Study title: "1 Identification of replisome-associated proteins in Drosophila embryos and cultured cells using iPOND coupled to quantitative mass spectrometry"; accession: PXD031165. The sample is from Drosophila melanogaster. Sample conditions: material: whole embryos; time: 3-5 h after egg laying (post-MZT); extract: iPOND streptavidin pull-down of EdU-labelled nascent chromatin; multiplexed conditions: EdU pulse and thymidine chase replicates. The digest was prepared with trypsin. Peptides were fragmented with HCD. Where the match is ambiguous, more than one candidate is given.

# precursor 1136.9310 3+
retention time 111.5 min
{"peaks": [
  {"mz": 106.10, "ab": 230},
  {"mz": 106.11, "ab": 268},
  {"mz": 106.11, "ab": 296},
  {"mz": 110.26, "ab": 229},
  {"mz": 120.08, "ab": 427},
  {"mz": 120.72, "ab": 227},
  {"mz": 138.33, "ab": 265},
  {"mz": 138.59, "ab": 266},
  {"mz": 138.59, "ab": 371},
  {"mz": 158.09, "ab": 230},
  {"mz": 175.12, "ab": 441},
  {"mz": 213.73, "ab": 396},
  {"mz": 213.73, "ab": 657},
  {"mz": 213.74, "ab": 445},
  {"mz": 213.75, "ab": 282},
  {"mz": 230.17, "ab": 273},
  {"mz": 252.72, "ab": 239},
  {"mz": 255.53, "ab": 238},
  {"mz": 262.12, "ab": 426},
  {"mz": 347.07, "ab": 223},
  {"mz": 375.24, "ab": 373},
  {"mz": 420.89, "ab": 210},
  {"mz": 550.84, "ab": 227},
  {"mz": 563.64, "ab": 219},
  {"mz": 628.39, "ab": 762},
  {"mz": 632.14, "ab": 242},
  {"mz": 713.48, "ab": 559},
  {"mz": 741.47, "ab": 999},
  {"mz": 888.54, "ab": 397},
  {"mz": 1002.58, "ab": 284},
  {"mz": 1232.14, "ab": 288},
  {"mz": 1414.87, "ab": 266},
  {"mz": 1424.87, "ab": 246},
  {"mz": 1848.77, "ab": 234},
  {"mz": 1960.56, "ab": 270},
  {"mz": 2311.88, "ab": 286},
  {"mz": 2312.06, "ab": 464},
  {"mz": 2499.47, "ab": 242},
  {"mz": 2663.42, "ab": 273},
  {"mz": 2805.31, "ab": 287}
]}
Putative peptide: (tmt)-LVEGIFNAGDTC(cam)LIVEDVVTSGSSILDTVR (confidence 60%); something unlisted (confidence 40%)
Neutral mass: 3407.771 Da
Marked peaks: 120.08 F immonium, 158.09 y1-NH3, 175.12 y1, 230.17 tag ion, 375.24 y3, 628.39 b4, 713.48 a5, 741.47 b5, 888.54 b6, 1002.58 b7